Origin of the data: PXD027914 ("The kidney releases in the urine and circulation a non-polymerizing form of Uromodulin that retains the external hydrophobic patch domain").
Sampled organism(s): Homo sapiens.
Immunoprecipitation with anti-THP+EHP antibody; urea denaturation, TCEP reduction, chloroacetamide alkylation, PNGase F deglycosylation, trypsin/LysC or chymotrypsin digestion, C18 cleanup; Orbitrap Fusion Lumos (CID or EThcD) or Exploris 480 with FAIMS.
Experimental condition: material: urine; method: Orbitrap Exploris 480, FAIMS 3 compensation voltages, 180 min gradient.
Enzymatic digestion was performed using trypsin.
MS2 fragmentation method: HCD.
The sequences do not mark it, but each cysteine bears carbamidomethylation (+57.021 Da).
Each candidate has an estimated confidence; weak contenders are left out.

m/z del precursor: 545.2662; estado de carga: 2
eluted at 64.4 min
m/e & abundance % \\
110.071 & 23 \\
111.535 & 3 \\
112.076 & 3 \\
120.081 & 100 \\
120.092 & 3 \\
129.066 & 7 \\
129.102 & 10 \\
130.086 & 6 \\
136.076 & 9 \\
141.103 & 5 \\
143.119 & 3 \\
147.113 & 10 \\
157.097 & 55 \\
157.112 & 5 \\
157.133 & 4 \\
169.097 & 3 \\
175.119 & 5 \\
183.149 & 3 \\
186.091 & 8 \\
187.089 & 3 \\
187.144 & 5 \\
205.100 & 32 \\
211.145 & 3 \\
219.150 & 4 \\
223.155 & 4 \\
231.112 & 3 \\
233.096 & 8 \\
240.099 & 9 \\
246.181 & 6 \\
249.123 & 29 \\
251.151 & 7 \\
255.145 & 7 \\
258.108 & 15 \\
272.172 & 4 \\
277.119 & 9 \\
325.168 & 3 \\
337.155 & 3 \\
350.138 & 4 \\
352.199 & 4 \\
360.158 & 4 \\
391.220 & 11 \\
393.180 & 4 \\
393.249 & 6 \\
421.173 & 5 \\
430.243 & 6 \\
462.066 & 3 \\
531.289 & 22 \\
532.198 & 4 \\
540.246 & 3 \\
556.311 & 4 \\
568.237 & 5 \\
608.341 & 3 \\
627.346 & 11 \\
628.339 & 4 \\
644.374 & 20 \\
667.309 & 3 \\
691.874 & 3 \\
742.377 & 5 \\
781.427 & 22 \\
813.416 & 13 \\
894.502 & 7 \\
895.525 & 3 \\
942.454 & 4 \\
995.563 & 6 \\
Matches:
1) FEADAYFVK: 99%
Molecular formula: C53H72N10O15; Calculated mass: 1088.5179 Da; Precursor mass error: -0.0 ppm; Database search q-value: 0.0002; Measured neutral mass: 1088.518 Da; Cleavage: one end was not made by the enzyme; Order not fixed by the main ion series: none
Peak assignments: 147.11 is y(1) | 246.18 is y(2) | 393.25 is y(3) | 556.31 is y(4) | 627.35 is y(5) | 742.38 is y(6) | 813.42 is y(7) | 942.45 is y(8) | 277.12 is b(2) | 129.10 is y(1)-H2O | 130.09 is y(1)-NH3 | 249.12 is a(2) | 258.11 is internal ADA | 421.17 is internal ADAY | 120.08 is immonium F | 136.08 is immonium Y